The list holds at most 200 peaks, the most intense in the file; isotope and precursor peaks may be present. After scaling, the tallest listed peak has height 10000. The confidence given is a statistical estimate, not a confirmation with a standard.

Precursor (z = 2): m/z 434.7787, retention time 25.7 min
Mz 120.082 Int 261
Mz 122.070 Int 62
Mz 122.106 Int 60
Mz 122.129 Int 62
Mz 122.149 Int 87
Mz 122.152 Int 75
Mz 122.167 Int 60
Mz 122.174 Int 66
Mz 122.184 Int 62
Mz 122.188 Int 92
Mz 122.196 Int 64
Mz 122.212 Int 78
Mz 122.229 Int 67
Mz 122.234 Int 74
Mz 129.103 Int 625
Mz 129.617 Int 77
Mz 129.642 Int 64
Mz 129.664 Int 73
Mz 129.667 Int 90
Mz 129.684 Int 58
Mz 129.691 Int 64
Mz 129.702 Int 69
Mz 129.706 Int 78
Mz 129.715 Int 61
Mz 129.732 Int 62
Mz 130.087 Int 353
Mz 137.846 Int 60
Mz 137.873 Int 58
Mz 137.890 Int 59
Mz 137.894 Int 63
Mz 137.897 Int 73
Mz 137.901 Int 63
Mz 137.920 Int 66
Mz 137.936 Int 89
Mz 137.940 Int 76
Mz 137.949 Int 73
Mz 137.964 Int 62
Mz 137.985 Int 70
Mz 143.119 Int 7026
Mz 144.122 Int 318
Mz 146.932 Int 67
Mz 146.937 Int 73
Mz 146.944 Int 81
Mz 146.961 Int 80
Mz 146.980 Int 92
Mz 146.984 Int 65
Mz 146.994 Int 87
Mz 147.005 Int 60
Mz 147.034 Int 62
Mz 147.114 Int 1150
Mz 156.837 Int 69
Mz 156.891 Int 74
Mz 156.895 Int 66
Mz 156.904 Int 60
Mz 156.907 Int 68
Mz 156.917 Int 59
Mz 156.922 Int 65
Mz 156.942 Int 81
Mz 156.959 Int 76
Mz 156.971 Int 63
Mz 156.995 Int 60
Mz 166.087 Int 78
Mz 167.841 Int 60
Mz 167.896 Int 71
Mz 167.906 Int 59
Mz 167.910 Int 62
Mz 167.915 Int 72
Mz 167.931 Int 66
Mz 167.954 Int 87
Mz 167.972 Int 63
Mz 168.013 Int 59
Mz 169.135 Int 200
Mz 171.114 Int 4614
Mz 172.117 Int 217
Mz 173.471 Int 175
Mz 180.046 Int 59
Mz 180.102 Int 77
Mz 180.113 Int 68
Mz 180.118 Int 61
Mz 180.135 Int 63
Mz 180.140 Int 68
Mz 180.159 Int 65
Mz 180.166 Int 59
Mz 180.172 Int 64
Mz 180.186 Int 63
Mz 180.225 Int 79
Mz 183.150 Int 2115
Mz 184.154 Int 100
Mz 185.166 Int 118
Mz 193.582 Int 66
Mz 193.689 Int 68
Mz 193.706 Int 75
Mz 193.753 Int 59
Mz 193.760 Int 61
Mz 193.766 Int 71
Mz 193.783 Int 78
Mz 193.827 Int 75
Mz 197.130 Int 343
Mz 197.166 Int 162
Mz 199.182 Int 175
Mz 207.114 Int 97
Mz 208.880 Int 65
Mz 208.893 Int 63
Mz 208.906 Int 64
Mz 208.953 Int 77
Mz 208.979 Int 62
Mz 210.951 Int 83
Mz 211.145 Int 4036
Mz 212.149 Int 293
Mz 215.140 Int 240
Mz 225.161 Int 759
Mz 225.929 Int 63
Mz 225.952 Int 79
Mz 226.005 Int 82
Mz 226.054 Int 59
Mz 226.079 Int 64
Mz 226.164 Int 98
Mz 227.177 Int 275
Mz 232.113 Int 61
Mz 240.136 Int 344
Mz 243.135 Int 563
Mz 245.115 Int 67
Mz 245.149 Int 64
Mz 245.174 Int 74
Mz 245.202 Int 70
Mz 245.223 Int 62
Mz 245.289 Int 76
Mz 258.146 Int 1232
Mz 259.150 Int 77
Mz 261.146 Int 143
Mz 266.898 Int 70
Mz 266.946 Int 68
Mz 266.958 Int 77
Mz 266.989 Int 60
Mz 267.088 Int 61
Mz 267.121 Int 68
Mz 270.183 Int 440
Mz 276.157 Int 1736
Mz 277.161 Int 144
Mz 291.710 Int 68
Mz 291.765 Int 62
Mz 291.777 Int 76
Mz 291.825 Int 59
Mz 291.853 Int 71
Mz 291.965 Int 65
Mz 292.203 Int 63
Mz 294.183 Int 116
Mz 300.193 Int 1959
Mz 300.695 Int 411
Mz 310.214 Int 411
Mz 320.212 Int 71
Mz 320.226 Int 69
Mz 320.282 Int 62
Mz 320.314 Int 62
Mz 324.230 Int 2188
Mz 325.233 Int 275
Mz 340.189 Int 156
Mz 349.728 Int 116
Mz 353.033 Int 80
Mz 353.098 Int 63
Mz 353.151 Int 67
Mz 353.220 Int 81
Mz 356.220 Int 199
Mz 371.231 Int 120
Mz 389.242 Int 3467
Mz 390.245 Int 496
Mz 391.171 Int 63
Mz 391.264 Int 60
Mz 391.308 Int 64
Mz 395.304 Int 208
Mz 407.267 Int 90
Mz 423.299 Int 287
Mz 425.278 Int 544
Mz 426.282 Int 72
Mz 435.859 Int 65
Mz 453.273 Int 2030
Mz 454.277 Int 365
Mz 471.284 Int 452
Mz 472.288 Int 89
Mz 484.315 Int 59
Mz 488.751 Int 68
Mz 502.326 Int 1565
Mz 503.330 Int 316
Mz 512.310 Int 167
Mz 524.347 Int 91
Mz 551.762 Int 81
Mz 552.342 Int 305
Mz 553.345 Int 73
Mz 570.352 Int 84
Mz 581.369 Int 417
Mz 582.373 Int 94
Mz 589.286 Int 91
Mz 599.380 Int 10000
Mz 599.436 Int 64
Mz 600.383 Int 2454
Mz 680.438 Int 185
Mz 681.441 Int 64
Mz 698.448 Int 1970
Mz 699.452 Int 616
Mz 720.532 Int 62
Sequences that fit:
1. GLVPLLEK (confidence 0.99)
Modifications: none | Explained intensity: 80% | Cleavages seen: 6 of 7 | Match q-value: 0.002 | Neutral mass: 867.543 Da | Order taken from the database: G1-L2
Matched peaks:
129.103	y1-H2O
130.087	y1-NH3
143.119	a2
144.122	a2 iso1
147.114	y1
169.135	int. VP-CO
171.114	b2
172.117	b2 iso1
183.150	int. PL-CO
184.154	int. PL-CO iso1
197.130	int. VP
199.182	int. LL-CO
211.145	int. PL
212.149	int. PL iso1
215.140	int. LE-CO
227.177	int. LL
243.135	int. LE
258.146	y2-H2O
259.150	y2-H2O iso1
270.183	b3
276.157	y2
277.161	y2 iso1
300.193	y5^2
300.695	y5^2 iso1
310.214	int. LVP
324.230	int. PLL
325.233	int. PLL iso1
349.728	y6^2
356.220	int. LLE
371.231	y3-H2O
389.242	y3
390.245	y3 iso1
423.299	int. LVPL
453.273	int. PLLE
454.277	int. PLLE iso1
484.315	y4-H2O
502.326	y4
503.330	y4 iso1
581.369	y5-H2O
582.373	y5-H2O iso1
599.380	y5
600.383	y5 iso1
680.438	y6-H2O
681.441	y6-H2O iso1
698.448	y6
699.452	y6 iso1

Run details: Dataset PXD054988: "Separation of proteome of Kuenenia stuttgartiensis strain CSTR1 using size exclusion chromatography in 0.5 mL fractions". Sample from Candidatus Kuenenia stuttgartensis. Proteins were digested with trypsin. Fragmentation: HCD; instrument: Orbitrap Fusion.